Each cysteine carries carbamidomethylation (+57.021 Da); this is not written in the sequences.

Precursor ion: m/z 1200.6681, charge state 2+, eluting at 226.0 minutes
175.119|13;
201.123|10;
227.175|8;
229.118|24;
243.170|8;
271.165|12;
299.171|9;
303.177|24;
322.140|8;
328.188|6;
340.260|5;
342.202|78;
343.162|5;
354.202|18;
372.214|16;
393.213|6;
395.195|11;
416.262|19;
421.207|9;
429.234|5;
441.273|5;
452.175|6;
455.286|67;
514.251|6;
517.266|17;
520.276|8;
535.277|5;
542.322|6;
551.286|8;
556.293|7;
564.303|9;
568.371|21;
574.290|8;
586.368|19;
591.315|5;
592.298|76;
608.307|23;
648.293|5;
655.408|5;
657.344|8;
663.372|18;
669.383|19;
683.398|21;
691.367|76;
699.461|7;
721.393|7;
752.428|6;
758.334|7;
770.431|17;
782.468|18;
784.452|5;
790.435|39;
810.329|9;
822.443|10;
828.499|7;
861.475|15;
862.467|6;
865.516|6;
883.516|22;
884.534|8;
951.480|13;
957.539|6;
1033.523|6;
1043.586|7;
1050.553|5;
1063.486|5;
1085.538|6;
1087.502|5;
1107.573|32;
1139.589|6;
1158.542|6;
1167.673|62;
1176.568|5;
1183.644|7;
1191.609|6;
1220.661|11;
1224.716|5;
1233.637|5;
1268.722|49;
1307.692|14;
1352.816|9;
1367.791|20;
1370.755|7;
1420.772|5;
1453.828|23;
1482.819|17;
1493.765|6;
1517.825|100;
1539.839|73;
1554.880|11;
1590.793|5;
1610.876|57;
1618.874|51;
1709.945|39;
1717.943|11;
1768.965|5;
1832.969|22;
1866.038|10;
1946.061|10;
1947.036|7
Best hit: DILLLDVTPLSLGVETLGGVM(ox)TK
Probability correct: 99%
Mods: oxidation on M21
Calculated monoisotopic mass: 2399.3233 Da
Precursor error: -0.7 ppm
Bond coverage: 18 of 22
Observed mass: 2399.322 Da
Assigned peaks: 201.123 = a2, 229.118 = b2, 328.188 = internal LDV, 340.260 = internal ILL, 342.202 = b3, 395.195 = y3, 429.234 = internal LDVT, 441.273 = internal LLDV, 455.286 = b4, 551.286 = y5, 568.371 = b5, 608.307 = y6, 655.408 = a6, 683.398 = b6, 721.393 = y7, 782.468 = b7, 822.443 = y8, 883.516 = b8, 951.480 = y9, 1033.523 = y10-NH3, 1050.553 = y10, 1107.573 = y11, 1220.661 = y12, 1307.692 = y13, 1420.772 = y14, 1453.828 = y15-CH4SO, 1517.825 = y15, 1554.880 = y16-CH4SO, 1618.874 = y16, 1717.943 = y17, 1768.965 = y18-CH4SO, 1832.969 = y18, 1946.061 = y19

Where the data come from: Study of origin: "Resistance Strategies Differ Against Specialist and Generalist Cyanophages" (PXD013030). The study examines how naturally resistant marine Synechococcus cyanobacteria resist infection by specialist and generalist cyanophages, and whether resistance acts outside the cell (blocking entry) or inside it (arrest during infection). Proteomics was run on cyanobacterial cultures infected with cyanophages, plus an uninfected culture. Recorded for this sample: organism: Synechococcus; treatment: cyanophage infection. Digestion: trypsin. The instrument in this experiment was Q Exactive; ions were fragmented by HCD.